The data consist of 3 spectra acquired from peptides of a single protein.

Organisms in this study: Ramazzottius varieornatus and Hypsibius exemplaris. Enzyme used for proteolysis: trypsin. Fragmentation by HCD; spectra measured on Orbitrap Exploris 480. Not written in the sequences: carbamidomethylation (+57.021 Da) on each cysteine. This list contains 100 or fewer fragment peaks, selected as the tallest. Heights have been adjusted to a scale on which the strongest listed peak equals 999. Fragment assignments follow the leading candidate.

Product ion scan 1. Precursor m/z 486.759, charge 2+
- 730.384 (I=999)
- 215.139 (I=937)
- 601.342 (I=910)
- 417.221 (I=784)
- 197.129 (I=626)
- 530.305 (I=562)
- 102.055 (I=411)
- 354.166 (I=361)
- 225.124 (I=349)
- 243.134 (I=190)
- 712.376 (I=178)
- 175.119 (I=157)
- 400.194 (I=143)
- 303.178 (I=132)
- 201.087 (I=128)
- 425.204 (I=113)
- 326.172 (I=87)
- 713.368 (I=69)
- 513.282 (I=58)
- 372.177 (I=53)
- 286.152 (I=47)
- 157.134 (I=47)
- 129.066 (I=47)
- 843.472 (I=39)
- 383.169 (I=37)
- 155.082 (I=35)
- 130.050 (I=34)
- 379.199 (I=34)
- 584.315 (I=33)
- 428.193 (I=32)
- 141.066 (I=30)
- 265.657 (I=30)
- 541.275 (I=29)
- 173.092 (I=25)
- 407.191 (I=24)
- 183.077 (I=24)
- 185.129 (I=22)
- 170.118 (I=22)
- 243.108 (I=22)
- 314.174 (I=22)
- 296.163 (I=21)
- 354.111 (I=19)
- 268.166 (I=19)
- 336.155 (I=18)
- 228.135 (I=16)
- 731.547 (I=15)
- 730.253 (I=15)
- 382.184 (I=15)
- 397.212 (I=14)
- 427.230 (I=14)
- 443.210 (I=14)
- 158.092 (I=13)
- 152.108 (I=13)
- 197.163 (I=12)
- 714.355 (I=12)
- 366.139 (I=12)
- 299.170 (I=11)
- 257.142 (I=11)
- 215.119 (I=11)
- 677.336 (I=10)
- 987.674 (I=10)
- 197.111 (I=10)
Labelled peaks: y1 175.119 | y2 303.178 | y3 417.221 | y4 530.305 | y4++ 265.657 | y5 601.342 | y6 730.384 | y7 843.472 | b2 243.134 | b3 372.177 | b4 443.210 | y1-NH3 158.092 | y2-NH3 286.152 | y3-NH3 400.194 | y4-NH3 513.282 | y4-NH3++ 257.142 | y5-NH3 584.315 | y6-H2O 712.376 | b2-H2O 225.124 | b3-H2O 354.166 | b4-H2O 425.204 | a1 102.055 | a2 215.139 | int AI-CO 157.134 | int EA-CO 173.092 | int EA-H2O 183.077 | int AI 185.129 | int EA 201.087 | int IN 228.135 | int NQ 243.108 | int LEA-H2O 296.163 | int AIN 299.170 | int LEA 314.174 | int AINQ 427.230
Best hit: ELEAINQR
Conf.: confident

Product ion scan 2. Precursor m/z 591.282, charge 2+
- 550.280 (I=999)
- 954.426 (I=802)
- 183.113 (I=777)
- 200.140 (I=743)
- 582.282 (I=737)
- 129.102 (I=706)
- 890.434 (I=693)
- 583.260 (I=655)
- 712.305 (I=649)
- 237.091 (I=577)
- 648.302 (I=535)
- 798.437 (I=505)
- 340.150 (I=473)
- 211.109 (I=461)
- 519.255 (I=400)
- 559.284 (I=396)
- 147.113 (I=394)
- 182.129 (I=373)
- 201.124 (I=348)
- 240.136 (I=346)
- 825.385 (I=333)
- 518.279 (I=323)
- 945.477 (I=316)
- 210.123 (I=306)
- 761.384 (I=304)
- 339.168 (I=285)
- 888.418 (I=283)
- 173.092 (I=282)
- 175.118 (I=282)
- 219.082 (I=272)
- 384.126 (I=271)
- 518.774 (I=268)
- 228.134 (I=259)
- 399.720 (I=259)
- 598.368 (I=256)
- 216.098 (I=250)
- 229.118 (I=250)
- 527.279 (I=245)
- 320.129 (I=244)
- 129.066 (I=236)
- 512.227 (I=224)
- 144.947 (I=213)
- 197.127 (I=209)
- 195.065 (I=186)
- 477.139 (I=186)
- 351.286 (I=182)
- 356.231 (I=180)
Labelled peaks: y1 147.113 | y4 512.227 | y5 583.260 | y6 712.305 | y7 825.385 | y8 954.426 | b2 228.134 | y1-H2O 129.102 | y2-NH3 201.124 | y6-CH4SO 648.302 | y7-CH4SO 761.384 | y8-CH4SO 890.434 | b2-H2O 210.123 | b2-NH3 211.109 | b3-H2O 339.168 | b3-NH3 340.150 | a2 200.140 | precursor-CH4SO++ 559.284 | precursor-H2O++ 582.282
Best hit: QVELEAM[+15.9949]M[+15.9949]AK
Conf.: confident

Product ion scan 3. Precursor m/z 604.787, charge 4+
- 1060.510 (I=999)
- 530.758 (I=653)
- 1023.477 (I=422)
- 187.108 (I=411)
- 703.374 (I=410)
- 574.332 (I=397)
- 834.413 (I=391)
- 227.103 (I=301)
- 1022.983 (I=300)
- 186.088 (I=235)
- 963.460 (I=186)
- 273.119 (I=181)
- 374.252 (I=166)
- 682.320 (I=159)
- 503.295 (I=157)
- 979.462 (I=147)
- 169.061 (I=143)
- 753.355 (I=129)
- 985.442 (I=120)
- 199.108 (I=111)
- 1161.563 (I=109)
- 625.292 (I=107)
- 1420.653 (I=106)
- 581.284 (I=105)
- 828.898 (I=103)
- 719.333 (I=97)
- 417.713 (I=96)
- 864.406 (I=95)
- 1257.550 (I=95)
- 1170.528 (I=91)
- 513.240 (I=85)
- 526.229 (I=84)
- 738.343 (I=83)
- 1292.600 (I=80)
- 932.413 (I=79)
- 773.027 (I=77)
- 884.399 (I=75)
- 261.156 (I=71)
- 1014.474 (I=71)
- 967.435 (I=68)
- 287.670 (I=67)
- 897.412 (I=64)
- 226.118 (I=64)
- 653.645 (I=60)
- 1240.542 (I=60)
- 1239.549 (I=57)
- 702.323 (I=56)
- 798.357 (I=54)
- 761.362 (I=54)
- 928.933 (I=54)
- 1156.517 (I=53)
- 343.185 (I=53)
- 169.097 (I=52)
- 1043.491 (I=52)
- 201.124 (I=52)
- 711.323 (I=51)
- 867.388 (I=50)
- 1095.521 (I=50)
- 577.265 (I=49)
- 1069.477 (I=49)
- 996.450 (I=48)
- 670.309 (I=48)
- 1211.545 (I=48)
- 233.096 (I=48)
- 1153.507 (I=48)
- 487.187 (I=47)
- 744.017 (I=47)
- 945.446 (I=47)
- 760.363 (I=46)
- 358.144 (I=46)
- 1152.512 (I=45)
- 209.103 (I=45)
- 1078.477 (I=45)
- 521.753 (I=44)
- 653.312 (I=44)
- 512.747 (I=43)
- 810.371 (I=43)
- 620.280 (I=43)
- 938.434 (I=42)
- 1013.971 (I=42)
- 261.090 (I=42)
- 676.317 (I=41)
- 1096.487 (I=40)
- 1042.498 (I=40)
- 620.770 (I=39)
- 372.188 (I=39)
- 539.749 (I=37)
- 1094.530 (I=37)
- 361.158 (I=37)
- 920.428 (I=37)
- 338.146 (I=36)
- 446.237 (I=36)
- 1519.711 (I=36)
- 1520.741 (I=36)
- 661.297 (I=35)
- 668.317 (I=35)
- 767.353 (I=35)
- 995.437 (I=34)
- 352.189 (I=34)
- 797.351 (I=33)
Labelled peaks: y3 374.252 | y4 503.295 | y5 574.332 | y5++ 287.670 | y6 703.374 | y6++ 352.189 | y7 834.413 | y7++ 417.713 | y8 963.460 | y9 1060.510 | y9++ 530.758 | y10 1161.563 | y10++ 581.284 | y11 1292.600 | y12 1420.653 | y13 1519.711 | y13++ 760.363 | y14++ 828.898 | y15++ 864.406 | y16++ 928.933 | y17++ 979.462 | y17+++ 653.312 | y18++ 1022.983 | y18+++ 682.320 | y20+++ 744.017 | y21+++ 773.027 | b2 187.108 | b4 372.188 | b9 897.412 | y6-H2O++ 343.185 | y8-H2O 945.446 | y9-H2O 1042.498 | y9-NH3 1043.491 | y9-H2O++ 521.753 | y12-NH3++ 702.323 | y16-NH3++ 920.428 | y18-H2O++ 1013.971 | y18-NH3++ 1014.474 | b2-H2O 169.097 | b3-H2O 226.118 | b13-NH3++ 670.309 | int GQ 186.088 | int TP 199.108 | int AH 209.103 | int PE 227.103 | int MT 233.096 | int EM 261.090 | int SGQ 273.119 | int EAH 338.146 | int PEM 358.144 | int QMT 361.158 | int PEME 487.187 | y17+++ 13C 653.645 | y18++ 13C 1023.477
Best hit: VSGQSTEAHVQMTPEMEAEARK
Conf.: confident

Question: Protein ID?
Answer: CAHS8 (RvY_03957-1, A0A1D1UQN2, Ramazzottius varieornatus).

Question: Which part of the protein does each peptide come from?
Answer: VSGQSTEAHVQMTPEMEAEARK (73-94), ELEAINQR (102-109), QVELEAMMAK (161-170).

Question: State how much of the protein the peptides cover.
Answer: In residues: 40 of 222, or 18%.